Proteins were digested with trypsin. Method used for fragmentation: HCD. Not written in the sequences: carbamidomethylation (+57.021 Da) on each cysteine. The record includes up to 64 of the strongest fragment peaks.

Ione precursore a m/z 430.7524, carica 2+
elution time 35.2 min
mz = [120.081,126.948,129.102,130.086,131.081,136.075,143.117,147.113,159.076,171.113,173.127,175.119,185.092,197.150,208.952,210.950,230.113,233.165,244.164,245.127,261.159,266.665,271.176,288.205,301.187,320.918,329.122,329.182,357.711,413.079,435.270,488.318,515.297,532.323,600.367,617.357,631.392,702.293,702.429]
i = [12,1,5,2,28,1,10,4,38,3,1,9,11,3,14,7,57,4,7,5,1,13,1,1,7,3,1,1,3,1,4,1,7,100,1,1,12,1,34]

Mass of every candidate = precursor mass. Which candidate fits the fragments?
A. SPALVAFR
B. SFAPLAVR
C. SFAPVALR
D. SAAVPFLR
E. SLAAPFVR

SAAVPFLR (D). b and y ion matches: 2 for A, 1 for B, 2 for C, 10 for D and 1 for E.

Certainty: very high, 99%
Annotation: 532.32 is y4; 230.11 is b3; 159.08 is b2; 702.43 is y6; 131.08 is a2; 266.67 is y4 2+; 631.39 is y5; 120.08 is imm. F; 143.12 is int. AV-CO; 175.12 is y1; 515.30 is y4-NH3; 301.19 is a4; 245.13 is int. PF; 233.17 is int. FL-CO; 435.27 is y3; 171.11 is int. AV; 329.18 is b4; 288.21 is y2; 271.18 is y2-NH3; 261.16 is int. FL